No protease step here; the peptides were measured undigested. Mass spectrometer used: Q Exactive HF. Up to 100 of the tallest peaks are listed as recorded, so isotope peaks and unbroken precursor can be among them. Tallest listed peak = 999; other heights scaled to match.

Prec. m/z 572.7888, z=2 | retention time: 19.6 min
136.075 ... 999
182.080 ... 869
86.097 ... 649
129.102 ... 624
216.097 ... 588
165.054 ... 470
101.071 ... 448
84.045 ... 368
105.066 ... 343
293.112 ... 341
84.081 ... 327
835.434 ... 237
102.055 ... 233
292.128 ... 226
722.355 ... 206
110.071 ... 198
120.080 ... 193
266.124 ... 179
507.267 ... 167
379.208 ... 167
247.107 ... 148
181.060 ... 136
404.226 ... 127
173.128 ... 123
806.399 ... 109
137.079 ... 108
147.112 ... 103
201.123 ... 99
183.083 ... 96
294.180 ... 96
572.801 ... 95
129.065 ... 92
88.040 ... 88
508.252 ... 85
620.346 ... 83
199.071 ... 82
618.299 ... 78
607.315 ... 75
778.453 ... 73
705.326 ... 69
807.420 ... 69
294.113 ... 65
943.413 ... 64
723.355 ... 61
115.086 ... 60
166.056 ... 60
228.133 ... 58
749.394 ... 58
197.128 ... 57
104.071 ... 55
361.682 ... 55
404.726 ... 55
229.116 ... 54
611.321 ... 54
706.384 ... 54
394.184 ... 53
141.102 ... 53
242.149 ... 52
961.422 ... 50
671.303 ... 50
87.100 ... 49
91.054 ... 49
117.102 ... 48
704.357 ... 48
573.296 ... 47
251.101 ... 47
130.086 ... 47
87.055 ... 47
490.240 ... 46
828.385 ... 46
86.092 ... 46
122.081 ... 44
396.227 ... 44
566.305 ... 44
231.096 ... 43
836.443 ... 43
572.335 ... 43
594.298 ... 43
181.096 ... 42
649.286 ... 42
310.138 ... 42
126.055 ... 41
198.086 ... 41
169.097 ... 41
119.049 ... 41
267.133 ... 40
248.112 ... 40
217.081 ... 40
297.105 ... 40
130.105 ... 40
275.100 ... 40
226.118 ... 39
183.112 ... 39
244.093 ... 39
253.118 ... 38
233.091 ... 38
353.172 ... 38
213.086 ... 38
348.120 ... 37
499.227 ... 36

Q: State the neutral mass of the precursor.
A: 1143.563 Da. Working: subtract the proton mass 1.00728 from the m/z, then multiply by 2.

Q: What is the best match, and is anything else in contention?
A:
1) SQIQHQLQY: confident, 99%

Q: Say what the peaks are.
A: 136.075 [immonium Y]; 182.080 [y1]; 86.097 [immonium L/I]; 216.097 [b2]; 101.071 [immonium Q]; 84.045 [immonium Q-NH3]; 293.112 [y2-NH3]; 835.434 [b7]; 292.128 [y2-H2O]; 722.355 [b6]; 110.071 [immonium H]; 507.267 [int QIQH]; 379.208 [int IQH]; 137.079 [immonium Y iso1]; 183.083 [y1 iso1]; 199.071 [b2-NH3]; 705.326 [b6-NH3]; 294.113 [y2-NH3 iso1]; 723.355 [b6 iso1]; 361.682 [b6^2+]; 394.184 [int QHQ]; 87.100 [immonium L/I iso1]; 566.305 [a5]; 836.443 [b7 iso1]; 594.298 [b5]; 310.138 [y2]; 198.086 [b2-H2O]

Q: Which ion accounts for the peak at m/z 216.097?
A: m/z 216.097 represents b2, namely the first 2 residues (SQ), charge 1+.

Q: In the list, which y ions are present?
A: y1 and y2.